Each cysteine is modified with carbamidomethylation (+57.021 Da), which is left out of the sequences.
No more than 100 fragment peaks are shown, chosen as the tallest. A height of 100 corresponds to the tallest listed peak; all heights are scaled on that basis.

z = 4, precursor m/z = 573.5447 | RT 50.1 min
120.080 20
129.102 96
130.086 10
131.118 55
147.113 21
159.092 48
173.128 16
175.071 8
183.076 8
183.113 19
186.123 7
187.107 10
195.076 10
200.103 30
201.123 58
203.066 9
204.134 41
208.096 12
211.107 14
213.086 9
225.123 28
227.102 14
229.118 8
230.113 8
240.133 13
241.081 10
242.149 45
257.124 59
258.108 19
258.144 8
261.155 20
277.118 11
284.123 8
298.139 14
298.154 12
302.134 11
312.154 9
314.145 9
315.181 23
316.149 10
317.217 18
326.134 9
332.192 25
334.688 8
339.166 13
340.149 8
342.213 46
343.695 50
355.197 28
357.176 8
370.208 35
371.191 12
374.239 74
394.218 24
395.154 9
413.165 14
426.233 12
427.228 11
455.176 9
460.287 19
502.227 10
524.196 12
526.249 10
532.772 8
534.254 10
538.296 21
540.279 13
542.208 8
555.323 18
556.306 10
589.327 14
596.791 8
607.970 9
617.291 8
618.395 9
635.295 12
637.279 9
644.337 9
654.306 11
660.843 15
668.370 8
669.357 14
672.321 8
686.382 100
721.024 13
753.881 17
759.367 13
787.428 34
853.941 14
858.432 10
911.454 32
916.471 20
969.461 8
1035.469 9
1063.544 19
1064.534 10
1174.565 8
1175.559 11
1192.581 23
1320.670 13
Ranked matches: {"LQEVDSLWKEFETPEKANK": 0.99}
Elemental formula: C103H159N25O34; Monoisotopic mass: 2290.1481 Da; Bonds covered: 17 of 18; Source protein: Nucleolar protein 58 (NOP58, Q9Y2X3); Location: 22-40; Organism: Homo sapiens; Measured neutral mass: 2290.150 Da
Assignments: 147.11 (y1) | 261.16 (y2) | 332.19 (y3) | 460.29 (y4) | 589.33 (y5) | 686.38 (y6) | 343.70 (y6 2+) | 787.43 (y7) | 394.22 (y7 2+) | 916.47 (y8) | 1063.54 (y9) | 1192.58 (y10) | 596.79 (y10 2+) | 1320.67 (y11) | 660.84 (y11 2+) | 753.88 (y12 2+) | 853.94 (y14 2+) | 911.45 (y15 2+) | 607.97 (y15 3+) | 242.15 (b2) | 371.19 (b3) | 672.32 (b6) | 129.10 (y1-H2O) | 130.09 (y1-NH3) | 668.37 (y6-H2O) | 669.36 (y6-NH3) | 334.69 (y6-H2O 2+) | 1174.57 (y10-H2O) | 1175.56 (y10-NH3) | 225.12 (b2-NH3) | 654.31 (b6-H2O) | 284.12 (int VDS-H2O) | 298.14 (int DSL-H2O) | 302.13 (int VDS) | 316.15 (int DSL) | 339.17 (int QEV-H2O) | 355.20 (int PEK) | 357.18 (int QEV) | 426.23 (int PEKA) | 502.23 (int DSLW) | 534.25 (int KEFE) | 540.28 (int PEKAN) | 120.08 (Imm-F) | 159.09 (Imm-W)

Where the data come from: Sample species: Homo sapiens. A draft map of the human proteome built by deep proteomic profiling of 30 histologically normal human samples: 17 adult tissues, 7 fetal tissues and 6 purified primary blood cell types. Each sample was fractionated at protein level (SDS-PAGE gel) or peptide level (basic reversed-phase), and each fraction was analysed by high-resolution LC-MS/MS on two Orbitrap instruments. Sample conditions: clinical group: histologically normal; time: fetal; material: testis; extract: basic reversed-phase peptide fractionation; method: basic reversed-phase fractionation, LTQ Orbitrap Elite; fraction: 07. Enzymatic digestion was performed using trypsin. For these spectra the fragmentation method was HCD.